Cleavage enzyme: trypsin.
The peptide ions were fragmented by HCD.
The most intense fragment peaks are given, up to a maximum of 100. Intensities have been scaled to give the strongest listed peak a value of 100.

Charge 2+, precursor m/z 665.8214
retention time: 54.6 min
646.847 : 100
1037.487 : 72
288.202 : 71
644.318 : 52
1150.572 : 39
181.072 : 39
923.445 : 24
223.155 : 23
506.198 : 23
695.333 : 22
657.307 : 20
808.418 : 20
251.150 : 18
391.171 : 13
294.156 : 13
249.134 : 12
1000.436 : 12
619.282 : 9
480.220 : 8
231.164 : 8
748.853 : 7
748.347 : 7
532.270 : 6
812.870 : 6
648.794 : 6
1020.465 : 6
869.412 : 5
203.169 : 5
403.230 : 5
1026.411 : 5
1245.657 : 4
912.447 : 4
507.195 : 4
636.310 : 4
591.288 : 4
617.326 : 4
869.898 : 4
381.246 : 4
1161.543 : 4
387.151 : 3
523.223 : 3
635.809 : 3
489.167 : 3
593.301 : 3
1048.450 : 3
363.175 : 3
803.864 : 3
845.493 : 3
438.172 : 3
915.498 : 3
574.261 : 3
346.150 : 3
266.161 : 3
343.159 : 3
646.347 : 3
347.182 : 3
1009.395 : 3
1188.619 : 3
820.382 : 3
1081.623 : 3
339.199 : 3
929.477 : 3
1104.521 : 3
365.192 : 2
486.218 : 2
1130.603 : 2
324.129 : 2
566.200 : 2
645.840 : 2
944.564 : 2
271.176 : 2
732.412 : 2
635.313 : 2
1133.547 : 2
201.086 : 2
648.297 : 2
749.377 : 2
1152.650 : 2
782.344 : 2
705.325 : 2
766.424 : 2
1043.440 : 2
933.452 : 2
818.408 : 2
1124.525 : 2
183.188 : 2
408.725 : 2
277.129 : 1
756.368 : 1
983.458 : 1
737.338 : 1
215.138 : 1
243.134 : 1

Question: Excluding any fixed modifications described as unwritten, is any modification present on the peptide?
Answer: Yes. To be listed: carbamylation on the N-terminus.

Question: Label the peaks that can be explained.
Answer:
mz,ion
288.20,y2
403.23,y3
532.27,y4
695.33,y5
808.42,y6
923.45,y7
1037.49,y8
1150.57,y9
181.07,b1
294.16,b2
523.22,b4
636.31,b5
1043.44,b8
271.18,y2-NH3
1020.47,y8-NH3
1133.55,y9-NH3
391.17,b3-NH3
506.20,b4-NH3
619.28,b5-NH3
782.34,b6-NH3
1026.41,b8-NH3
266.16,a2
657.31,parent-NH3^2+
343.16,int(IND)

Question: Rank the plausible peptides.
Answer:
1. [Carbamyl]-HINDLYEDLR - very strong

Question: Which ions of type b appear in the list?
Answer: b1, b2, b4, b5 and b8.